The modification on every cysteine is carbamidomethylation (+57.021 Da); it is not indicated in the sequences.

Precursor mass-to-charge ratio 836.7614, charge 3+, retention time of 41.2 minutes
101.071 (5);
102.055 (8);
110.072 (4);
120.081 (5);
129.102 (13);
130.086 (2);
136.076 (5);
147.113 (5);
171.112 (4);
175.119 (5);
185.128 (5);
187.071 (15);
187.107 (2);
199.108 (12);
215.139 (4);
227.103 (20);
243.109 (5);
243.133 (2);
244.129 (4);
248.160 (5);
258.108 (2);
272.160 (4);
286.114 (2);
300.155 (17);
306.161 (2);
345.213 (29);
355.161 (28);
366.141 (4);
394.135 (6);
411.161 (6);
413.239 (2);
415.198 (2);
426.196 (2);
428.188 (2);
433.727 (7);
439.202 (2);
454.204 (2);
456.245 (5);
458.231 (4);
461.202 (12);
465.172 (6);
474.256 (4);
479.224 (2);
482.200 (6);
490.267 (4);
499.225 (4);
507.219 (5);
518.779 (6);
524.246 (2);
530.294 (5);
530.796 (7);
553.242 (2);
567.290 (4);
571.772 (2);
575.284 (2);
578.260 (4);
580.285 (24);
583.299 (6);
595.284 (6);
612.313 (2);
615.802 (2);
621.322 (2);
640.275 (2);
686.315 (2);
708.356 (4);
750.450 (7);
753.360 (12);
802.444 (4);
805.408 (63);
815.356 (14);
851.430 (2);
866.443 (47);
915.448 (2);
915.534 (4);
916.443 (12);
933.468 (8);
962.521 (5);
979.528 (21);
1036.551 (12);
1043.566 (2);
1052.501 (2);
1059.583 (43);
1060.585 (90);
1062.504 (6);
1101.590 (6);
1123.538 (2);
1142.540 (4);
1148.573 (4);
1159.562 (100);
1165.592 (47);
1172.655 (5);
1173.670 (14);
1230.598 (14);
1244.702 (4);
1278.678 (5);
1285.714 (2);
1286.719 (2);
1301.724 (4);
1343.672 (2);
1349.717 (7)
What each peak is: 147.113 is y1 +K, 248.160 is y2 +T, 345.213 is y3 +P, 474.256 is y4 +E, 621.322 is y5 +F, 708.356 is y6 +S, 805.408 is y7 +P, 933.468 is y8 +Q, 1062.504 is y9 +E, 1159.562 is y10 +P, 580.285 is y10++, 1230.598 is y11 +A, 615.802 is y11++, 1343.672 is y12 +L, 439.202 is b3 +KYM(ox), 553.242 is b4 +N, 640.275 is b5 +S, 753.360 is b6 +L, 866.443 is b7 +L, 433.727 is b7++, 979.528 is b8 +I, 490.267 is b8++, 1036.551 is b9 +G, 518.779 is b9++, 1165.592 is b10 +E, 583.299 is b10++, 1278.678 is b11 +L, 1349.717 is b12 +A, 129.102 is y1-H2O, 130.086 is y1-NH3, 456.245 is y4-H2O, 915.448 is y8-H2O, 916.443 is y8-NH3, 458.231 is y8-H2O++, 1142.540 is y10-NH3, 571.772 is y10-NH3++, 802.444 is b7-CH4SO, 915.534 is b8-CH4SO, 1101.590 is b10-CH4SO, 1148.573 is b10-NH3, 1285.714 is b12-CH4SO, 171.112 is int(IG), 185.128 is int(LA), 187.071 is int(GE), 199.108 is int(PT), 215.139 is int(EL-CO), 227.103 is int(PE), 243.133 is int(EL), 258.108 is int(EQ), 300.155 is int(IGE), 355.161 is int(PEQ), 413.239 is int(LIGE), 426.196 is int(APEQ), 461.202 is int(PSFE), 686.315 is int(PEQPSF), 101.071 is immonium Q, 102.055 is immonium E, 120.081 is immonium F, 136.076 is immonium Y, 1286.719 is b12-CH4SO iso1
Sequence: KYM(ox)NSLLIGELAPEQPSFEPTK
Certainty: 0.99
Next best: none
Molecular formula: C113H178N26O36S | Monoisotopic mass: 2507.2618 Da | Bonds covered: 19 of 21 | Taxon: Mus musculus | Neutral mass: 2507.262 Da | Order not shown by the fragments: K1-M3

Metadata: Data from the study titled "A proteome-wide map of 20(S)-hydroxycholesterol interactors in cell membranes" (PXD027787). The sample is from Mus musculus. Experimental condition: strain: NIH3T3; material: cell lysate; extract: biotinylated 20(S)-hydroxycholesterol probe pulldown. The enzyme used for digestion was trypsin. Fragmented using HCD.